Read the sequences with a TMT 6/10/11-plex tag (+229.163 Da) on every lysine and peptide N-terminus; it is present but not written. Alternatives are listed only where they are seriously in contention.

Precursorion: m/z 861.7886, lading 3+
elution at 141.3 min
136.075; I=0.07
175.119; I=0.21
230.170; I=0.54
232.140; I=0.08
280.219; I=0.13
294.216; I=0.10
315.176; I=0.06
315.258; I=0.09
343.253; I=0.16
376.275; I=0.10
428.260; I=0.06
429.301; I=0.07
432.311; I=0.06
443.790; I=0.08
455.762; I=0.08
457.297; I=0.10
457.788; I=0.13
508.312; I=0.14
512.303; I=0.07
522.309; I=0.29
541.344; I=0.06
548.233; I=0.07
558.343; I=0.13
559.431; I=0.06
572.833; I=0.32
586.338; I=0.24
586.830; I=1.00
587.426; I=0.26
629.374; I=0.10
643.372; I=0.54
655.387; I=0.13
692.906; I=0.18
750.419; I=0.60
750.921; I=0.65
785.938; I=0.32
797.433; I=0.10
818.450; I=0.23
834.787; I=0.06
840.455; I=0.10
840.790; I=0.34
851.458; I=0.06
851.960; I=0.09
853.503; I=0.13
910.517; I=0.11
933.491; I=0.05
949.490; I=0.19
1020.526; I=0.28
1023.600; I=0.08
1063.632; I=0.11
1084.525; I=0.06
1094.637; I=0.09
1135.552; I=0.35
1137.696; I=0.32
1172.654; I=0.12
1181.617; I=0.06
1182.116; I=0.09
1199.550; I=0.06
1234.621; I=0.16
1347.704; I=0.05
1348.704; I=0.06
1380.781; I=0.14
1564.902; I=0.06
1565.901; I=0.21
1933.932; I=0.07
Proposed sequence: KPTEEELVDAMYNLLM[Oxidation]GR (probable) or KPTEEELVDAM[Oxidation]YNLLMGR (unlikely)
The doubt is over which residue is modified.
Modified residues: oxidation on M16
Formula: C107[13C]8H189N25[15N]2O35S2
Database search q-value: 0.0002
Source protein: GH11762p (Dmel\CG9512, Q9VY05)
Location: 368-385
Protein's organism: Drosophila melanogaster
Precursor neutral mass: 2582.344 Da
Order taken from the database: P2-E4, Y12-M16
Assigned peaks for the first candidate:
m/z 586.830: b6++
m/z 750.921: b9++ isotope
m/z 750.419: b9++
m/z 230.170: whole tag
m/z 643.372: b7++
m/z 1135.552: y10-CH4SO
m/z 785.938: b10++
m/z 522.309: b5++
m/z 1020.526: y9-CH4SO
m/z 587.426: b1
m/z 818.450: y7-CH4SO
m/z 175.119: y1
m/z 949.490: y8-CH4SO
m/z 692.906: b8++
m/z 1234.621: y11-CH4SO
m/z 655.387: y6-CH4SO
m/z 457.788: b4++
m/z 1172.654: b6
m/z 840.455: parent-CH4SO+++
m/z 294.216: b1++
m/z 851.960: b11++ isotope
m/z 232.140: y2
m/z 136.075: imm(Y)
m/z 1348.704: y12-CH4SO isotope
m/z 559.431: a1
m/z 541.344: y5-CH4SO
m/z 1199.550: y10
m/z 315.176: y3-CH4SO
m/z 428.260: y4-CH4SO
m/z 851.458: b11++
m/z 1084.525: y9
m/z 1347.704: y12-CH4SO

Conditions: Derived from Drosophila melanogaster. Proteolysis: trypsin. Acquisition details: instrument Orbitrap Fusion, fragmentation HCD.